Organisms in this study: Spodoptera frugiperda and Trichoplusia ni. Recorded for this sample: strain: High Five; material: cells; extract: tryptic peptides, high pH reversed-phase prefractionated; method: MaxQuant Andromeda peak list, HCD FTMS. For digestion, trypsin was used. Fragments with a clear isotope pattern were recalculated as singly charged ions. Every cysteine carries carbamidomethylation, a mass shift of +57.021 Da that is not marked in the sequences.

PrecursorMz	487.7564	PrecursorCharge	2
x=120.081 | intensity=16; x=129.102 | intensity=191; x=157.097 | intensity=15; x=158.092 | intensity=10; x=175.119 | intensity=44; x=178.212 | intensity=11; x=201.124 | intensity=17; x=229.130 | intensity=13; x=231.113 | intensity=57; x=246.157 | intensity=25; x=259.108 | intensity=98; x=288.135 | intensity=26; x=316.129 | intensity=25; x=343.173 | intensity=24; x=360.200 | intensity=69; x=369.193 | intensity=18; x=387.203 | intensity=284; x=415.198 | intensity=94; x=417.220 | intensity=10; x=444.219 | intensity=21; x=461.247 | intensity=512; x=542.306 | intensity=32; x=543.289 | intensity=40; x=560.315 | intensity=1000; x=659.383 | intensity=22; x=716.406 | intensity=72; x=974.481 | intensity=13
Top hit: [Gln->pyro-Glu]-QFGVVTNAR (firm, 99%)
Monoisotopic mass: 973.4981 Da
Precursor mass error: +0.1 ppm
Share of listed intensity explained: 98%
Backbone bonds with an ion: 7 of 8
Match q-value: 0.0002
Source protein: MKI67 FHA domain-interacting nucleolar phosphoprotein (LOC113500530, A0A7E5WAD3)
Observed mass: 973.498 Da
Identified fragments: imm F at 120.081, internal GV-CO at 129.102, internal GV at 157.097, y1-NH3 at 158.092, y1 at 175.119, internal VT at 201.124, y2-NH3 at 229.130, a2 at 231.113, y2 at 246.157, b2 at 259.108, a3 at 288.135, b3 at 316.129, y3-NH3 at 343.173, y3 at 360.200, a4 at 387.203, b4 at 415.198, y4-NH3 at 444.219, y4 at 461.247, y5-H2O at 542.306, y5-NH3 at 543.289, y5 at 560.315, y6 at 659.383, y7 at 716.406